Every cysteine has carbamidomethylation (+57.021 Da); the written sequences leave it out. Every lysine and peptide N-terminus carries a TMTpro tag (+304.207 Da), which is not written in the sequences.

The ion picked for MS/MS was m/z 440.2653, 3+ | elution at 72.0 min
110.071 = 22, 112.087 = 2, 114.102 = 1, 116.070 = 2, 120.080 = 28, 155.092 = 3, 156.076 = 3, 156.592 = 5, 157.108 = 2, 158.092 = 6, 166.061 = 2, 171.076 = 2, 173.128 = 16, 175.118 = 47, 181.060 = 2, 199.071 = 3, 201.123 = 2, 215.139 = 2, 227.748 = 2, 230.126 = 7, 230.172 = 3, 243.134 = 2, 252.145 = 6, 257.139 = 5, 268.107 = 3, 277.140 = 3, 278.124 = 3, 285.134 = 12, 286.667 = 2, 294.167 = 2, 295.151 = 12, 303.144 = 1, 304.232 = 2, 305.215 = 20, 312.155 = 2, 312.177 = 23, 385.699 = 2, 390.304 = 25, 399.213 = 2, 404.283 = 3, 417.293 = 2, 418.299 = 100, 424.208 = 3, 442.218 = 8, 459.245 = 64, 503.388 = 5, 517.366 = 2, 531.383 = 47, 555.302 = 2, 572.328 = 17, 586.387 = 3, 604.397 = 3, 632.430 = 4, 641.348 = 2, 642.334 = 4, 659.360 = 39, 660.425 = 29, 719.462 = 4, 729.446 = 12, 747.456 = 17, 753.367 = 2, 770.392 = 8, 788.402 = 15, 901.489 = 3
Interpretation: LLESIFHR
Assignment confidence: secure
Other contenders: n/a
Modified residues: only the fixed ones
Monoisotopic mass: 1317.7730 Da
Measured neutral mass: 1317.774 Da
Residues the ladder does not order: none
Fragment annotation: 175.118 = y1, 312.177 = y2, 156.592 = y2++, 459.245 = y3, 230.126 = y3++, 572.328 = y4, 286.667 = y4++, 659.360 = y5, 788.402 = y6, 901.489 = y7, 418.299 = b1, 531.383 = b2, 660.425 = b3, 747.456 = b4, 157.108 = y1-H2O, 158.092 = y1-NH3, 294.167 = y2-H2O, 295.151 = y2-NH3, 442.218 = y3-NH3, 555.302 = y4-NH3, 641.348 = y5-H2O, 642.334 = y5-NH3, 770.392 = y6-H2O, 385.699 = y6-H2O++, 729.446 = b4-H2O, 390.304 = a1, 503.388 = a2, 632.430 = a3, 719.462 = a4, 173.128 = int SI-CO, 201.123 = int SI, 215.139 = int LE-CO, 243.134 = int LE, 257.139 = int FH-CO, 285.134 = int FH, 110.071 = imm. H, 112.087 = imm. R-NH3, 120.080 = imm. F, 305.215 = cleaved tag

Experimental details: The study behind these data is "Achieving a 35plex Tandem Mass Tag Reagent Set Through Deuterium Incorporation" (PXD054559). Source species: Homo sapiens. The study extends TMTpro isobaric tagging to a 35-plex set by adding deuterium-containing reporter variants, normalising non-deuterated and deuterated channels as separate sub-plexes joined by a bridge channel. The approach was applied to compare protein expression between human cell lines and to a cysteine chemoproteomics experiment for compounds binding Pin1 cysteine-113. Sample conditions: material: cells. Proteolytic enzyme: trypsin. Fragmentation = HCD.